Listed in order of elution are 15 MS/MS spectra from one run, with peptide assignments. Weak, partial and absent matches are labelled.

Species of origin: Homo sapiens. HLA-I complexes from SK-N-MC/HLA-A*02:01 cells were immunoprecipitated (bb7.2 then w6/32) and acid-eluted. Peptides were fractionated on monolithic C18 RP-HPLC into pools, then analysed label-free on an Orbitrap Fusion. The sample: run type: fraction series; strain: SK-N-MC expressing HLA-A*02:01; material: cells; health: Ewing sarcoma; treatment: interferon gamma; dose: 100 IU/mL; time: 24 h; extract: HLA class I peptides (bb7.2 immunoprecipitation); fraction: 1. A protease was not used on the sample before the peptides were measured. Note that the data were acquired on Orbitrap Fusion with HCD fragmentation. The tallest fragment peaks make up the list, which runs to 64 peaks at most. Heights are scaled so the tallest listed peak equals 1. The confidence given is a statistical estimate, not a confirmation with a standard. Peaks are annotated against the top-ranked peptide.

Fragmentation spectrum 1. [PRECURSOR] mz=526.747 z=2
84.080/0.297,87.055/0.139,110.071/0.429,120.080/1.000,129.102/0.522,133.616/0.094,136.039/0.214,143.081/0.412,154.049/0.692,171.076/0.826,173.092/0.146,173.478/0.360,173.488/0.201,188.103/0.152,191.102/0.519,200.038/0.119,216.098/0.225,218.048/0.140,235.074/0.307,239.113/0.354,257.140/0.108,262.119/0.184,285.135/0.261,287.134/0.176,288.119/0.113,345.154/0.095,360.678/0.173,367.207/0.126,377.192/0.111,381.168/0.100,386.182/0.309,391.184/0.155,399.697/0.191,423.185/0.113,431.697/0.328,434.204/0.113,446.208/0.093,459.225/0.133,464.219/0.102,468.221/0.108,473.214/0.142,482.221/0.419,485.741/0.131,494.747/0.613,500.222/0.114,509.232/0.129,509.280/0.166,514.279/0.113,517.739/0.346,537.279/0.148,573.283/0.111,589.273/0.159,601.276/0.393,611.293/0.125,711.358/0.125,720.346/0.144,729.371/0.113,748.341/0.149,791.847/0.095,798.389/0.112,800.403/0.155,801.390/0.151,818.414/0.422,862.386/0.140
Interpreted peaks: 191.102 y2 +TA; 589.273 y5 +HFN; 818.414 y7 +KT; 235.074 b2 +SM(ox); 464.219 b4 +KT; 601.276 b5 +H; 748.341 b6 +F; 862.386 b7 +N; 431.697 b7^2+; 482.221 b8^2+ +T; 173.092 y2-H2O; 287.134 y3-H2O; 288.119 y3-NH3; 434.204 y4-H2O; 800.403 y7-H2O; 801.390 y7-NH3; 171.076 b2-CH4SO; 446.208 b4-H2O; 537.279 b5-CH4SO; 798.389 b7-CH4SO; 423.185 b7-NH3^2+; 473.214 b8-H2O^2+; 573.283 a5; 720.346 a6; 494.747 precursor-CH4SO^2+; 517.739 precursor-H2O^2+; 188.103 int. NT-CO; 216.098 int. NT; 239.113 int. TH; 257.140 int. HF-CO; 262.119 int. FN; 285.135 int. HF; 367.207 int. KTH; 386.182 int. THF; 500.222 int. THFN; 514.279 int. KTHF; 84.080 immonium K-NH3; 87.055 immonium N; 110.071 immonium H; 120.080 immonium F
Ranked matches:
1. SM(ox)KTHFNTA 95%
Share of listed intensity explained: 69%; Protein: 2'-5'-oligoadenylate synthase 1 (OAS1, P00973); Measured neutral mass: 1051.479 Da

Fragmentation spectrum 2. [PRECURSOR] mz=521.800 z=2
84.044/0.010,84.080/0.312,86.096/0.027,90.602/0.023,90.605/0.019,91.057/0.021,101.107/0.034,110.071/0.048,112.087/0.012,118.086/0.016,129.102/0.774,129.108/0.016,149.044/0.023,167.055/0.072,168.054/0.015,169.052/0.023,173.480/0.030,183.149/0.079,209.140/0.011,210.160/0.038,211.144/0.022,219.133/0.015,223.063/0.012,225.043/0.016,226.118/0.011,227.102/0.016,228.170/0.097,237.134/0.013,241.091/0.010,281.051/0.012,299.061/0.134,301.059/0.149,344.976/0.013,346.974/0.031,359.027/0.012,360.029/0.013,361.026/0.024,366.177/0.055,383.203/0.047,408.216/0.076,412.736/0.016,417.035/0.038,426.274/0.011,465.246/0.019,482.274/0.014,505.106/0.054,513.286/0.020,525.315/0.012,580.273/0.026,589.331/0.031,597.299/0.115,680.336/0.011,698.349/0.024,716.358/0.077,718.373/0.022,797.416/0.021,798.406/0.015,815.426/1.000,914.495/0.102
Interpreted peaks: 118.086 y1 +V; 219.133 y2 +T; 589.331 y5 +DRV; 718.373 y6 +E; 815.426 y7 +P; 408.216 y7^2+; 914.495 y8 +V; 228.170 b2 +KV; 412.736 b7^2+; 797.416 y7-H2O; 798.406 y7-NH3; 210.160 b2-H2O; 211.144 b2-NH3; 101.107 a1; 513.286 precursor-NH3^2+; 597.299 int. PEDRV; 698.349 int. PEDRVT; 84.044 immonium E-H2O; 84.080 immonium K-NH3; 112.087 immonium R-NH3
Ranked matches:
1. KVPEDRVTV 98%
Share of listed intensity explained: 50%; Protein: Adhesion G protein-coupled receptor B1 (ADGRB1, O14514); Measured neutral mass: 1041.585 Da

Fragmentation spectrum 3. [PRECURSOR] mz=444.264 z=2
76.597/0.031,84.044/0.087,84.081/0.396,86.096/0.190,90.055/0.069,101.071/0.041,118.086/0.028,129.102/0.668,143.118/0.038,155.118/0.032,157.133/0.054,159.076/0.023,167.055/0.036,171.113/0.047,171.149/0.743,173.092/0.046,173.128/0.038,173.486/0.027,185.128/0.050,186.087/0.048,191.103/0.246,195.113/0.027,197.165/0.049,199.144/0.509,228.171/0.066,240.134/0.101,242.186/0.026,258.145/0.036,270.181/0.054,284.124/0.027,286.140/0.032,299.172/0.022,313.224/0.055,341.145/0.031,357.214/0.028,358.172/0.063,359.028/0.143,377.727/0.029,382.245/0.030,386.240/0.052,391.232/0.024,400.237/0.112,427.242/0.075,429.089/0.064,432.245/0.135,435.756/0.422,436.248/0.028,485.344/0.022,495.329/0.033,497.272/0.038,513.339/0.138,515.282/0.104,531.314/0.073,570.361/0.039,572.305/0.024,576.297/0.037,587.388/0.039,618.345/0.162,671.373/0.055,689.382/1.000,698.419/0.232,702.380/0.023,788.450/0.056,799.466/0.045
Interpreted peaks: 118.086 y1 +V; 432.245 y4 +KEG; 531.314 y5 +V; 618.345 y6 +S; 689.382 y7 +A; 788.450 y8 +V; 199.144 b2 +VV; 270.181 b3 +A; 357.214 b4 +S; 286.140 y3-H2O; 671.373 y7-H2O; 171.149 a2; 242.186 a3; 143.118 int. VA-CO; 159.076 int. AS; 171.113 int. VA; 228.171 int. VK; 240.134 int. KE-H2O; 258.145 int. KE; 386.240 int. ASVK; 84.044 immonium E-H2O; 84.081 immonium K-NH3
Ranked matches:
1. VVASVKEGV 90%
Share of listed intensity explained: 51%; Measured neutral mass: 886.513 Da
Likely also present: KIASIGQTA/2 at m/z 444.76, with 90.055 y1; 191.103 y2; 313.224 b3; 513.339 b5; 570.361 b6; 576.297 y6; 698.419 b7; 799.466 b8

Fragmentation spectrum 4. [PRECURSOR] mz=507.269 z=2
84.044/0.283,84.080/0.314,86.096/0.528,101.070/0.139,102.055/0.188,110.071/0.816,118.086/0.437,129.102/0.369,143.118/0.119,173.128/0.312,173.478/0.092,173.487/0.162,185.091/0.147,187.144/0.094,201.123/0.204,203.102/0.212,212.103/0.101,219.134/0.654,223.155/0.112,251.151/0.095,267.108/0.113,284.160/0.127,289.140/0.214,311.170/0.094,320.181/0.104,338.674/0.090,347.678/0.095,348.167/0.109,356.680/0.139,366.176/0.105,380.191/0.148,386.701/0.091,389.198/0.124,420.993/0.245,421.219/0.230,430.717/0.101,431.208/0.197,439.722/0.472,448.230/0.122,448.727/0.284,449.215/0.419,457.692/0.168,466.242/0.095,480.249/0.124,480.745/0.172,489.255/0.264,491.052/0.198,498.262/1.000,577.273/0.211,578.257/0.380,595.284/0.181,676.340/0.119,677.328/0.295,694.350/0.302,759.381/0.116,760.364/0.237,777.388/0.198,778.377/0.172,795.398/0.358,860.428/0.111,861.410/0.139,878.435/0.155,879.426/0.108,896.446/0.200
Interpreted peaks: 118.086 y1 +V; 219.134 y2 +T; 320.181 y3 +T; 466.242 b4; 595.284 b5 +E; 694.350 b6 +V; 347.678 b6^2+; 795.398 b7 +T; 896.446 b8 +T; 448.727 b8^2+; 201.123 y2-H2O; 212.103 b2-H2O; 311.170 b3-H2O; 448.230 b4-H2O; 449.215 b4-NH3; 577.273 b5-H2O; 578.257 b5-NH3; 289.140 b5-H2O^2+; 676.340 b6-H2O; 677.328 b6-NH3; 338.674 b6-H2O^2+; 777.388 b7-H2O; 778.377 b7-NH3; 389.198 b7-H2O^2+; 878.435 b8-H2O; 879.426 b8-NH3; 439.722 b8-H2O^2+; 101.070 a1; 498.262 precursor-H2O^2+; 185.091 int. TT-H2O; 203.102 int. TT; 267.108 int. HE; 348.167 int. VHE-H2O; 366.176 int. VHE; 84.044 immonium E-H2O; 102.055 immonium E; 110.071 immonium H
Ranked matches:
1. QTVHEVTTV 90%
Share of listed intensity explained: 65%; Protein: FIGNL1-interacting regulator of recombination and mitosis (FIRRM, Q9NSG2); Measured neutral mass: 1012.523 Da

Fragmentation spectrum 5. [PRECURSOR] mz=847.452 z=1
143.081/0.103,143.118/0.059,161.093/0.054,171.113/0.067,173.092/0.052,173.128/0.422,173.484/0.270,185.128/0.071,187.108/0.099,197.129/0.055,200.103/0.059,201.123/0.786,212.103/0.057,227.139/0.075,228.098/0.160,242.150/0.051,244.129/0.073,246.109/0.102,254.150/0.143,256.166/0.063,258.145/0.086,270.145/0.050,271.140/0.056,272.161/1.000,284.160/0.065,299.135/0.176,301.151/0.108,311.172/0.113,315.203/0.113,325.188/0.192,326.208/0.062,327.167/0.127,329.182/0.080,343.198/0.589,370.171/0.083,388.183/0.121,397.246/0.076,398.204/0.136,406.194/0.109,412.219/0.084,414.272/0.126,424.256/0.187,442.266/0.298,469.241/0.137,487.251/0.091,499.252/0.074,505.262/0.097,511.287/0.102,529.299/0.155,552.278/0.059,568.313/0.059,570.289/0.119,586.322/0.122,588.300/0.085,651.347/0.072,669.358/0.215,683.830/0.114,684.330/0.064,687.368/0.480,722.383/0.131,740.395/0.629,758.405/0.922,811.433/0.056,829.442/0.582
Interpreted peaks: 161.093 y2 +AA; 406.194 y5 +SGT; 505.262 y6 +V; 201.123 b2 +SL; 272.161 b3 +A; 343.198 b4 +A; 442.266 b5 +V; 529.299 b6 +S; 586.322 b7 +G; 687.368 b8 +T; 758.405 b9 +A; 143.081 y2-H2O; 244.129 y3-H2O; 301.151 y4-H2O; 388.183 y5-H2O; 487.251 y6-H2O; 424.256 b5-H2O; 511.287 b6-H2O; 568.313 b7-H2O; 669.358 b8-H2O; 740.395 b9-H2O; 173.128 a2; 315.203 a4; 414.272 a5; 829.442 precursor-H2O; 143.118 int. AV-CO; 171.113 int. AV; 173.092 int. TA; 185.128 int. LA; 187.108 int. VS; 228.098 int. SGT-H2O; 242.150 int. AAV; 246.109 int. SGT; 256.166 int. LAA; 258.145 int. AVS; 329.182 int. AAVS
Ranked matches:
1. SLAAVSGTAA 99%
Share of listed intensity explained: 75%; Protein: Interferon regulatory factor 2-binding protein 2 (IRF2BP2, Q7Z5L9); Measured neutral mass: 846.445 Da

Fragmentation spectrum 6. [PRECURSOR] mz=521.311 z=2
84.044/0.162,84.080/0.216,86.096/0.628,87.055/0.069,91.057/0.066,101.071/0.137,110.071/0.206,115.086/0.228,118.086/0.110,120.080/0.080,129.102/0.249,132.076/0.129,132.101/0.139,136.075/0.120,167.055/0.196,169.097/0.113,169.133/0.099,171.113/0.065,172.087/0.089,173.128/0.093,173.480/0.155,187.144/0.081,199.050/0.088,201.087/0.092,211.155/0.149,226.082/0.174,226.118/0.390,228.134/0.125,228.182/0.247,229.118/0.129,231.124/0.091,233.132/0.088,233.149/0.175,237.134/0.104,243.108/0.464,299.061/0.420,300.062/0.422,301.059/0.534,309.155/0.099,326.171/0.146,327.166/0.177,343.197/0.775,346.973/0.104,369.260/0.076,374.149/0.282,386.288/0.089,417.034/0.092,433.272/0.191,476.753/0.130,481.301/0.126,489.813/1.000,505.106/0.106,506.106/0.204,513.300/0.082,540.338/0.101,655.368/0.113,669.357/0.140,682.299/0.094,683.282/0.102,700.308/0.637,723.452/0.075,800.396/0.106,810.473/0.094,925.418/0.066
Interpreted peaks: no assignments
Ranked matches: no reliable match
Measured neutral mass: 1040.607 Da
Some peaks fit a peptide that may have been co-isolated: NQMPTQPQV/2 at m/z 521.75, with 118.086 y1; 243.108 b2; 343.197 y3; 374.149 b3; 669.357 y6; 700.308 b6; 800.396 y7; 925.418 b8

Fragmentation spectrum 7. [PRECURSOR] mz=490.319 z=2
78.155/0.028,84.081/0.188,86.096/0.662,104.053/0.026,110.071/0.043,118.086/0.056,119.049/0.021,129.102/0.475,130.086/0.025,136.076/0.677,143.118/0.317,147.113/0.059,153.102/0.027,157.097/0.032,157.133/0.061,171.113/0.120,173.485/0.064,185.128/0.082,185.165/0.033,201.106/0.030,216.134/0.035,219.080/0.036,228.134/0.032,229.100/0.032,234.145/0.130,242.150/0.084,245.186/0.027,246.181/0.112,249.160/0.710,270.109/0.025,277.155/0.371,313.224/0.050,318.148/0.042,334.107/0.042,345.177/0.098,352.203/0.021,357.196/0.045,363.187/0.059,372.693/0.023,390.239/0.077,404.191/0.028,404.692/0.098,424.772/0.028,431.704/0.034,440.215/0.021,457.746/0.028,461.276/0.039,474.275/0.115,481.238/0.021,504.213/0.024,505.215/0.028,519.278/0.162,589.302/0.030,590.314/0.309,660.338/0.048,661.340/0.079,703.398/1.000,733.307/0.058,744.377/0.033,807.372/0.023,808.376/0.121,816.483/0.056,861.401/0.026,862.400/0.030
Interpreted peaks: no assignments
Ranked matches: unknown
Measured neutral mass: 978.623 Da
Some peaks fit a peptide that may have been co-isolated: GLM(ox)ADPMKV/2 at m/z 489.24, with 118.086 y1; 171.113 b2; 246.181 y2; 318.148 b3; 474.275 y4; 504.213 b5; 589.302 y5; 660.338 y6; 807.372 y7

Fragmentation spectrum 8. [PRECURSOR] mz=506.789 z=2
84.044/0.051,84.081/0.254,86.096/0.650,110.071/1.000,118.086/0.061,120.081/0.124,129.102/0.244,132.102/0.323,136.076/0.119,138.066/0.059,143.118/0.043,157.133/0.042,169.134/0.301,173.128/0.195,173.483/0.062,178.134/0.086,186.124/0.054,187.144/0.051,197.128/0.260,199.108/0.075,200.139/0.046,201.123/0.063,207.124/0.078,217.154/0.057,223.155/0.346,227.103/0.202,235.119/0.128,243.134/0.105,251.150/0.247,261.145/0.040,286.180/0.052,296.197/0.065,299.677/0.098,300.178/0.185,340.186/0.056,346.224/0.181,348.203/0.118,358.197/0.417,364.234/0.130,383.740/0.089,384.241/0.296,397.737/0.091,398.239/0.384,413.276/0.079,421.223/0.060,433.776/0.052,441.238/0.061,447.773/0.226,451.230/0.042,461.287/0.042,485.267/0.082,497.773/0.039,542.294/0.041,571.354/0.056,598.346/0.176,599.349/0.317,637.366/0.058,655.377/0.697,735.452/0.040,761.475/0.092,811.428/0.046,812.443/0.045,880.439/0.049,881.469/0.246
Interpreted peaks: 132.102 y1 +L; 261.145 y2 +E; 358.197 y3 +P; 200.139 b2 +KA; 485.267 b5 +GLD; 598.346 b6 +L; 299.677 b6^2+; 655.377 b7 +G; 881.469 b9 +PE; 441.238 b9^2+; 243.134 y2-H2O; 340.186 y3-H2O; 637.366 b7-H2O; 497.773 precursor-H2O^2+; 84.044 immonium E-H2O; 84.081 immonium K-NH3; 86.096 immonium L/I
Ranked matches:
1. KAGLDLGPEL 80%
2. KQVEGLPEL 5%
Another sequence also explains some of the peaks.
Measured neutral mass: 1011.563 Da

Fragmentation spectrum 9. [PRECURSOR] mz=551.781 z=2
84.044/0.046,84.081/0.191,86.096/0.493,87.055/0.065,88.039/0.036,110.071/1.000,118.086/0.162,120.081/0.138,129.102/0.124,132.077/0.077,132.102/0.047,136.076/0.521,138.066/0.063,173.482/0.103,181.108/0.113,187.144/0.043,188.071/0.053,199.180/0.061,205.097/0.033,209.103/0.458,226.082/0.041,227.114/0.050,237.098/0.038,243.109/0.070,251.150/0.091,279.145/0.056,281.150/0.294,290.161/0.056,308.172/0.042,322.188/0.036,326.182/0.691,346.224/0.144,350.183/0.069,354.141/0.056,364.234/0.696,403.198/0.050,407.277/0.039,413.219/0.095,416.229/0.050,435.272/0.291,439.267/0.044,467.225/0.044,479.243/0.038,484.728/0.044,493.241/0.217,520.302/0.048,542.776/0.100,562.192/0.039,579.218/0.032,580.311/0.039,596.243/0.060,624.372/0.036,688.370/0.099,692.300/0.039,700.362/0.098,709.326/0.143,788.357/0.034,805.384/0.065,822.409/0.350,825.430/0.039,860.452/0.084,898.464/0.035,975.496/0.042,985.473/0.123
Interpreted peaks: 118.086 y1 +V; 281.150 y2 +Y; 860.452 y7; 243.109 b2 +NQ; 596.243 b5 +DTH; 709.326 b6 +L; 822.409 b7 +L; 985.473 b8 +Y; 493.241 b8^2+; 226.082 b2-NH3; 579.218 b5-NH3; 692.300 b6-NH3; 805.384 b7-NH3; 403.198 b7-NH3^2+; 484.728 b8-NH3^2+; 87.055 a1; 542.776 precursor-H2O^2+; 251.150 int. HL; 354.141 int. DTH; 364.234 int. HLL; 467.225 int. DTHL; 84.044 immonium Q-NH3; 86.096 immonium L/I; 88.039 immonium D; 110.071 immonium H; 136.076 immonium Y
Ranked matches:
1. NQDTHLLYV 90%
Share of listed intensity explained: 57%; Protein: Ubiquitin-like modifier-activating enzyme 7 (UBA7, P41226); Measured neutral mass: 1101.547 Da

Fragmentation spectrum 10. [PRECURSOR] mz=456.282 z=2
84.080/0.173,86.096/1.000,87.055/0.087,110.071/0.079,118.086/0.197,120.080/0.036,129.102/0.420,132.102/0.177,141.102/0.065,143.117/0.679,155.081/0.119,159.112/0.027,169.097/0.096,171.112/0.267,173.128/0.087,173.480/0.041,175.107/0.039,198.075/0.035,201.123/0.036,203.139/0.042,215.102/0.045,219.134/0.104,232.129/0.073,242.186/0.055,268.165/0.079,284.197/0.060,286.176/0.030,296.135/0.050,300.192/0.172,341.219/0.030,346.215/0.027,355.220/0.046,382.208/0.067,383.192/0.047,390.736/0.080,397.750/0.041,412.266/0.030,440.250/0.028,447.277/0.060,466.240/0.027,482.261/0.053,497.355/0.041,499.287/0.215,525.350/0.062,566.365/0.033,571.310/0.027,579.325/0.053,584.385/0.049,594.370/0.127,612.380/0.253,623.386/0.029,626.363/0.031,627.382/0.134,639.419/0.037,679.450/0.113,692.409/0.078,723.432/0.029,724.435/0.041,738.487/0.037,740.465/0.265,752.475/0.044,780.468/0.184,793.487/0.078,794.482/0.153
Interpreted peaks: 132.102 y1 +I; 203.139 y2 +A; 300.192 y3 +P; 284.197 b3 +LAV; 612.380 b6 +QLS; 780.468 b8 +PA; 594.370 b6-H2O; 692.409 b7-NH3; 447.277 precursor-H2O^2+; 341.219 int. VQL; 86.096 immonium L/I
Ranked matches:
1. LAVQLSPAI 80%
2. KELQIPAL 5%
3. another sequence or form 15%
Another sequence also explains some of the peaks.
Measured neutral mass: 910.549 Da
Likely also present: GLLKPGLNV/2 at m/z 455.79, with 118.086 y1; 171.112 b2; 232.129 y2; 499.287 y5; 566.365 b6; 627.382 y6; 679.450 b7; 740.465 y7

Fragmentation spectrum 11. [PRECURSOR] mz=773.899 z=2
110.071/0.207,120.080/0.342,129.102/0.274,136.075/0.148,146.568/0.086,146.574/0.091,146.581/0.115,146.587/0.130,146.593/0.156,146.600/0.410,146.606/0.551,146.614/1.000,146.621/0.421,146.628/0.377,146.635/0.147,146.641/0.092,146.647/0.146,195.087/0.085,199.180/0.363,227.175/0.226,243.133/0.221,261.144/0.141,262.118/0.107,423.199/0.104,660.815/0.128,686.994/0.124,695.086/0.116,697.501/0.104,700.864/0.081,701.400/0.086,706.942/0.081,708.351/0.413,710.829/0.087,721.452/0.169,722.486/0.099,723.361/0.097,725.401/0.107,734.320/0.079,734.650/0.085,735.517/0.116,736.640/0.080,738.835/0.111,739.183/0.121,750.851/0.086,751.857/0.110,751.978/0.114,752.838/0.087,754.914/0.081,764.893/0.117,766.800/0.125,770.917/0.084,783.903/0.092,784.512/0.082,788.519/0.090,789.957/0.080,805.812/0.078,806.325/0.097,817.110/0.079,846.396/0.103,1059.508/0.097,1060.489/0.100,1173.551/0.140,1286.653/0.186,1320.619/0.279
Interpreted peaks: 261.144 y2 +EL; 846.396 y7; 1059.508 y9 +NV; 1173.551 y10 +N; 1320.619 y11 +F; 660.815 y11^2+; 227.175 b2 +IL; 701.400 b6; 1286.653 b11; 708.351 b12^2+ +E; 243.133 y2-H2O; 199.180 a2; 764.893 precursor-H2O^2+; 423.199 int. DGHL; 110.071 immonium H; 120.080 immonium F; 136.075 immonium Y
Ranked matches:
1. ILFNNVDGHLYEL 95%
Share of listed intensity explained: 31%; Protein: Ubiquitin carboxyl-terminal hydrolase isozyme L1 (UCHL1, P09936); Measured neutral mass: 1545.783 Da

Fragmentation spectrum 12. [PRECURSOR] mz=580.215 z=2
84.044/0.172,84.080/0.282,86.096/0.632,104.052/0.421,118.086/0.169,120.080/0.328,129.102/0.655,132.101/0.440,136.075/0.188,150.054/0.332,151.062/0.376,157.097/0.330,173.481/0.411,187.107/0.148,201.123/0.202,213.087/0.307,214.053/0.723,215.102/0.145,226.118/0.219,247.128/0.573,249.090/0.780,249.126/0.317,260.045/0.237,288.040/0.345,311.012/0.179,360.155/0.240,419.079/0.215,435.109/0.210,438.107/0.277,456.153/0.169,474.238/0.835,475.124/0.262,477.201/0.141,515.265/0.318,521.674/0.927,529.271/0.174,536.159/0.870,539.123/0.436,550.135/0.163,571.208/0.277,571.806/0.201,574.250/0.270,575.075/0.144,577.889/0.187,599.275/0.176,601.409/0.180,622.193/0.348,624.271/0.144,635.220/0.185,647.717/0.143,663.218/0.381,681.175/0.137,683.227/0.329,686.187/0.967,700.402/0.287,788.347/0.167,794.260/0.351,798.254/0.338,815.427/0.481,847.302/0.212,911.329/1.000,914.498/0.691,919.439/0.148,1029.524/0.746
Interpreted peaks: no assignments
Ranked matches: unidentified
Measured neutral mass: 1158.415 Da

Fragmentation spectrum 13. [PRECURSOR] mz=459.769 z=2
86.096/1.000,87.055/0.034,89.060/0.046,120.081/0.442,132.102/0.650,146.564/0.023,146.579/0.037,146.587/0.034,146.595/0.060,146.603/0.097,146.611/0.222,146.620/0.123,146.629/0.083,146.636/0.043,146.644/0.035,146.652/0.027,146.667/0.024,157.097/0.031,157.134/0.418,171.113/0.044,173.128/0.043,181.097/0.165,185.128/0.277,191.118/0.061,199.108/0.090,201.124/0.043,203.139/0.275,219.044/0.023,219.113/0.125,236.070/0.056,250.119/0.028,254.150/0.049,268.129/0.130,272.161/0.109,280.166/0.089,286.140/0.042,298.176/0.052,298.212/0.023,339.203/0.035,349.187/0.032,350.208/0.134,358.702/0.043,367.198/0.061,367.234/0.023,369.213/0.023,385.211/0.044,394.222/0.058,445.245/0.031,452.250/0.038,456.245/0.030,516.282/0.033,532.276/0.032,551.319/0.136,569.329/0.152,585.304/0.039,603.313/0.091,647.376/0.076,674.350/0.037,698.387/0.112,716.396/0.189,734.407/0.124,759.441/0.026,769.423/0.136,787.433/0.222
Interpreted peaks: 132.102 y1 +L; 203.139 y2 +A; 350.208 y3 +F; 647.376 y6 +PTV; 734.407 y7 +S; 185.128 b2 +AL; 272.161 b3 +S; 369.213 b4 +P; 569.329 b6 +TV; 716.396 b7 +F; 787.433 b8 +A; 254.150 b3-H2O; 452.250 b5-H2O; 551.319 b6-H2O; 698.387 b7-H2O; 769.423 b8-H2O; 157.134 a2; 759.441 a8; 171.113 int. PT-CO; 173.128 int. LS-CO; 181.097 int. PT-H2O; 191.118 int. FA-CO; 199.108 int. PT; 201.124 int. LS; 219.113 int. FA; 268.129 int. SPT-H2O; 280.166 int. LSP-H2O; 286.140 int. SPT; 298.176 int. LSP; 385.211 int. SPTV; 445.245 int. PTVF; 516.282 int. PTVFA; 86.096 immonium L/I; 120.081 immonium F
Ranked matches:
1. ALSPTVFAL 95%
Share of listed intensity explained: 78%; Protein: Serine/threonine-protein kinase SMG1 (SMG1, Q96Q15); Measured neutral mass: 917.523 Da

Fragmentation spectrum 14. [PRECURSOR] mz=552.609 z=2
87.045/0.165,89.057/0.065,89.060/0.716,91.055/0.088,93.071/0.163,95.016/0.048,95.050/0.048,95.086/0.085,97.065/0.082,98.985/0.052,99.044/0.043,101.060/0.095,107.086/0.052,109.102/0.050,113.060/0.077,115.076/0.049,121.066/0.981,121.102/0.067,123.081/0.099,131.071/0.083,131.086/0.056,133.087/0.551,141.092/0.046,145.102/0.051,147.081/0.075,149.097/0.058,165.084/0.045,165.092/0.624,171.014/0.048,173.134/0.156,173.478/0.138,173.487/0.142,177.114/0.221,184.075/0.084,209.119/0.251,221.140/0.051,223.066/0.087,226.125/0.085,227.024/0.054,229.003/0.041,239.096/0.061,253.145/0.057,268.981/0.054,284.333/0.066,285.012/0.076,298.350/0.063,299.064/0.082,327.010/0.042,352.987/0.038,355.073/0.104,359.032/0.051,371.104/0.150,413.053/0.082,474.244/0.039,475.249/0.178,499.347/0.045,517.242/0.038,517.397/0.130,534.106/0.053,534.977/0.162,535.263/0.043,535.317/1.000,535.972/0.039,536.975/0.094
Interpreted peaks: no assignments
Ranked matches: no confident match
Measured neutral mass: 1103.203 Da

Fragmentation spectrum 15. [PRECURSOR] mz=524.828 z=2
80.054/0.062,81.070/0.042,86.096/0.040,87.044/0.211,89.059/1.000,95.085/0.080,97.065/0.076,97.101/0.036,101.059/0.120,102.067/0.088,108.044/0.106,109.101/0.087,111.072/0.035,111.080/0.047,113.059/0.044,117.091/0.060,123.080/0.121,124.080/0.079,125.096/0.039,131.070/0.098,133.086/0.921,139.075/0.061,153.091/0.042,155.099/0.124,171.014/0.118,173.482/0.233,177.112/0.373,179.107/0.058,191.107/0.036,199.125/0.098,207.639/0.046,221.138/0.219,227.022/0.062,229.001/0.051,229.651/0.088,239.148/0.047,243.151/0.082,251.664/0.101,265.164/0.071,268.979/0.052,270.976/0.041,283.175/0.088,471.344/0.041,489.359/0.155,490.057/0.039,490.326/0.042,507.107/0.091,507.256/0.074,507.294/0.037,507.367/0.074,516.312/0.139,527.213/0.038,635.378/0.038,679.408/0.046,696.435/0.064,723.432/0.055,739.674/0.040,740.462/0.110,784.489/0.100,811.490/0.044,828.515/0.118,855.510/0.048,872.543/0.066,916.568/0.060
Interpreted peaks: no assignments
Ranked matches: no peptide assigned
Measured neutral mass: 1047.641 Da